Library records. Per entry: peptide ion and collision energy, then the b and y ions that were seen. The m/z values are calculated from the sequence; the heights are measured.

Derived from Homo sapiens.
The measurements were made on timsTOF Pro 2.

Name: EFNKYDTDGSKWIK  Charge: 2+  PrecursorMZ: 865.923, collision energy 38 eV
446.276=732[y3] 519.256=549[b4] 682.320=146[b5] 718.425=817[y6] 833.452=146[y7] 934.499=122[y8] 1013.421=610[b8] 1049.526=573[y9] 1157.475=268[b10] 1212.589=1000[y10]
1285.570=159[b11] 1340.684=451[y11] 1454.727=305[y12] 1471.649=354[b12]

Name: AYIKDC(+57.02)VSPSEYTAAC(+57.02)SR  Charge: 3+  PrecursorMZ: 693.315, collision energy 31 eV
262.151=336[y2] 422.182=402[y3] 469.226=271[b8^2+] 493.219=785[y4] 517.752=514[b9^2+] 522.724=691[y9^2+] 561.268=308[b10^2+] 564.256=935[y5] 571.251=1000[y10^2+] 591.314=523[b5]
614.767=271[y11^2+] 665.304=636[y6] 707.321=271[b12^2+] 751.344=598[b6] 793.364=448[b14^2+] 828.367=346[y7] 850.413=299[b7] 922.419=383[y16^2+] 937.445=477[b8] 957.409=187[y8]
1044.442=234[y9] 1141.494=505[y10] 1228.526=140[y11] 1250.572=551[b11]

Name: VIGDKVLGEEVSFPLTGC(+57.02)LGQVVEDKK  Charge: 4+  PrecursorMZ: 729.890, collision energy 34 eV
390.235=225[y3] 451.751=833[y8^2+] 513.303=529[b5] 519.277=333[y4] 520.785=657[b10^2+] 570.319=294[b11^2+] 588.308=471[y10^2+] 616.819=118[y11^2+] 618.346=490[y5] 667.343=451[y12^2+]
725.456=402[b7] 772.411=451[y14^2+] 782.477=206[b8] 845.945=461[y15^2+] 889.461=1000[y16^2+] 902.494=98[y8] 911.520=333[b9] 1040.562=265[b10] 1226.663=98[b12] 1232.630=225[y11]
1333.678=108[y12] 1373.731=98[b13]

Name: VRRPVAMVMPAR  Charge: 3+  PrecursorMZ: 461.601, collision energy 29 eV
343.209=684[y3] 405.742=684[b7^2+] 412.278=291[b3] 455.276=861[b8^2+] 474.249=747[y4] 509.331=430[b4] 520.796=266[b9^2+] 564.312=329[y10^2+] 569.323=1000[b10^2+] 573.318=962[y5]
604.841=722[b11^2+] 608.399=127[b5] 679.436=367[b6] 704.358=127[y6] 775.395=532[y7] 810.477=354[b7] 874.464=481[y8] 909.545=380[b8] 971.516=443[y9]

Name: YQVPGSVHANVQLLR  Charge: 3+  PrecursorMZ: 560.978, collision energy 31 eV
292.129=414[b2] 391.198=75[b3] 475.780=428[y8^2+] 525.314=609[y9^2+] 529.346=586[y4] 568.830=248[y10^2+] 597.341=203[y11^2+] 628.414=75[y5] 645.867=1000[y12^2+] 695.402=323[y13^2+]
742.457=83[y6] 813.494=398[y7] 950.553=226[y8] 1049.621=75[y9] 1136.653=428[y10] 1193.675=180[y11] 1290.728=75[y12]

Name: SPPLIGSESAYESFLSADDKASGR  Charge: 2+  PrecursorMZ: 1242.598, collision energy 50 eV
395.229=1000[b4] 508.313=535[b5] 633.331=155[y6] 1019.512=916[y10] 1231.584=155[b12]